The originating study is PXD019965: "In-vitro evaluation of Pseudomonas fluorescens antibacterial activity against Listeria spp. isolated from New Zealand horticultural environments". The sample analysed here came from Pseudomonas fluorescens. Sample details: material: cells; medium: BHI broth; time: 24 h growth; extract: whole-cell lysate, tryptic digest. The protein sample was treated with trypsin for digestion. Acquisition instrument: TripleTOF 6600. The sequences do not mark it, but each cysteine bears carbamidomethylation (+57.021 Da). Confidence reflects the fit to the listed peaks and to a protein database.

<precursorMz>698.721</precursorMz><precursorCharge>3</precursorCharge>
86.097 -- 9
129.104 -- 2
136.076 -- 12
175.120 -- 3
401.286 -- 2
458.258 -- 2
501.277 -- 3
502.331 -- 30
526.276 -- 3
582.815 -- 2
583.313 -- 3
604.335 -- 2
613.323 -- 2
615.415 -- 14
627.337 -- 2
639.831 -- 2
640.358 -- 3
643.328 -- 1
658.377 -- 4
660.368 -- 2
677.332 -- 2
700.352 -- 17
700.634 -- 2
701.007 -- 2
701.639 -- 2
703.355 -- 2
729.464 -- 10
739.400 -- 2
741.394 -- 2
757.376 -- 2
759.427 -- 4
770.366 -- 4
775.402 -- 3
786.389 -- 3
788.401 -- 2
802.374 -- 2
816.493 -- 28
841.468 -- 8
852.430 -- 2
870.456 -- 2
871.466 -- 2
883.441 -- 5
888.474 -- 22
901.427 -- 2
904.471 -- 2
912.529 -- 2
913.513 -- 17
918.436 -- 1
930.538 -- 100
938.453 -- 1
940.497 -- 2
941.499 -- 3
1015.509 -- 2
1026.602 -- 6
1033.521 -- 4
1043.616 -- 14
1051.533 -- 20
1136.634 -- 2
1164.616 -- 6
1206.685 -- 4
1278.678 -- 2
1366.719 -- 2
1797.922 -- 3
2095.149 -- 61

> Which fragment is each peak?
175.120 is y_1 | 401.286 is y_3 | 502.331 is y_4 | 615.415 is y_5 | 729.464 is y_6 | 816.493 is y_7 | 930.538 is y_8 | 1043.616 is y_9 | 1206.685 is y_10 | 458.258 is b_4 | 658.377 is b_6 | 759.427 is b_7 | 888.474 is b_8 | 1051.533 is b_9 | 526.276 is b_9^2+ | 1164.616 is b_10 | 582.815 is b_10^2+ | 1278.678 is b_11 | 639.831 is b_11^2+ | 912.529 is y_8-18 | 913.513 is y_8-17 | 1026.602 is y_9-17 | 640.358 is b_6-18 | 870.456 is b_8-18 | 1033.521 is b_9-18 | 788.401 is b_14-17^2+ | 86.097 is immonium L/I | 136.076 is immonium Y

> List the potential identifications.
LSKESITEYLNSNITLLR (prob. 99%)

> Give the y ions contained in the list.
y1, y3, y4, y5, y6, y7, y8, y9 and y10.

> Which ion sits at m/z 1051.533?
m/z: 1051.533 | Ion: b_9 | Description: the first 9 residues (LSKESITEY), charge 1+

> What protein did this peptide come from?
Aconitate hydratase B (acnB, A0A5E7AGX4), residues 634 to 651; it is shared, with other genes numbering 5.

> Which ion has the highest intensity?
At m/z 930.538: y_8, corresponding to the last 8 residues (NSNITLLR), charge 1+.